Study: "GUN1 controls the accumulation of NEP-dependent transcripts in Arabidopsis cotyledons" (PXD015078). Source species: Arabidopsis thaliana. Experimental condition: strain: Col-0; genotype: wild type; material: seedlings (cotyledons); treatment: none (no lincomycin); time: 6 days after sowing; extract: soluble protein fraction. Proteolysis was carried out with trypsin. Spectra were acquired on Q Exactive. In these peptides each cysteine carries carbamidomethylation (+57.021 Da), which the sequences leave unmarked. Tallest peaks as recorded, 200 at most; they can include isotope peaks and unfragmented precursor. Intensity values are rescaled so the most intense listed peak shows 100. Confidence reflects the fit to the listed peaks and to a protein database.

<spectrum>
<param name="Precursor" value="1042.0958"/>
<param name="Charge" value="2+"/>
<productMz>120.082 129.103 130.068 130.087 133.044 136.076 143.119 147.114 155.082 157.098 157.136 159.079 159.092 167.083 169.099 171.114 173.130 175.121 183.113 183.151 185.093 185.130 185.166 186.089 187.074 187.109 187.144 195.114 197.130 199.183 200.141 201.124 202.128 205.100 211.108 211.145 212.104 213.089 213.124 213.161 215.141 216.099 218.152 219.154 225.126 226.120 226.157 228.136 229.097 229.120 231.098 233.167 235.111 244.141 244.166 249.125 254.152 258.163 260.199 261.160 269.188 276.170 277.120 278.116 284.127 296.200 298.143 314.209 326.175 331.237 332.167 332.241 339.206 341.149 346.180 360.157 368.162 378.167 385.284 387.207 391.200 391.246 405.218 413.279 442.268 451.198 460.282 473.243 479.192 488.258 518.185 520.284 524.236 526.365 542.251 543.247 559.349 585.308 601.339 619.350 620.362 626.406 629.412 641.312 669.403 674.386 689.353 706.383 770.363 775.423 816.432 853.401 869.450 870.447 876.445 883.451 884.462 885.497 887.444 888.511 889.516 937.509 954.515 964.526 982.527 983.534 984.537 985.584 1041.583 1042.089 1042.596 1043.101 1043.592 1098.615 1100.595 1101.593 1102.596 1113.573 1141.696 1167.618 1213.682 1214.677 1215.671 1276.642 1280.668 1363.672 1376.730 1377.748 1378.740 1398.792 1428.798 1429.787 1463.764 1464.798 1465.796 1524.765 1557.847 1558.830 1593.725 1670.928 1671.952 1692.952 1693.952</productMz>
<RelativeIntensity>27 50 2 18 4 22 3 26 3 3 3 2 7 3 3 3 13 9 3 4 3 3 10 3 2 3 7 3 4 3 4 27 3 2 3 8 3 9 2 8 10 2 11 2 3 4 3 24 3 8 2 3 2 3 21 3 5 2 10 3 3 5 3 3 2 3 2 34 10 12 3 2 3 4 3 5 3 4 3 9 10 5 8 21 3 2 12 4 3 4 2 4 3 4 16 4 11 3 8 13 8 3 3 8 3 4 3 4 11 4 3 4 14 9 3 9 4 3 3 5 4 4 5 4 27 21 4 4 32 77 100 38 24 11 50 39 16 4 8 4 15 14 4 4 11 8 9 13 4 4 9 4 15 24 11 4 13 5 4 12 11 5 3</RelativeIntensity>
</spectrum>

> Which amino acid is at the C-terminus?
K, that is, lysine.

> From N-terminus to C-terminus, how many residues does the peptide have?
Residues: 19.

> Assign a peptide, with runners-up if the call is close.
SLLVIETADRPGLVVEMIK
Probability: 99%
Alternatives: none

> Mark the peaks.
129.103: y1-H2O
314.209: b3
201.124: b2
147.114: y1
413.279: b4
130.087: y1-NH3
619.350: y5
173.130: a2
1557.847: y14
1670.928: y15
1098.615: b10
260.199: y2
1428.798: y13
601.339: y5-H2O
1141.696: y10
1692.952: b16
391.246: y3
706.383: y13-NH3++
473.243: int. VEMI
526.365: b5
674.386: b13-H2O++
520.284: y4
985.584: y9
1693.952: b16 iso1
183.113: b2-H2O
385.284: a4
885.497: y16++
202.128: b2 iso1
296.200: b3-H2O

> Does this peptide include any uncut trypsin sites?
No missed sites.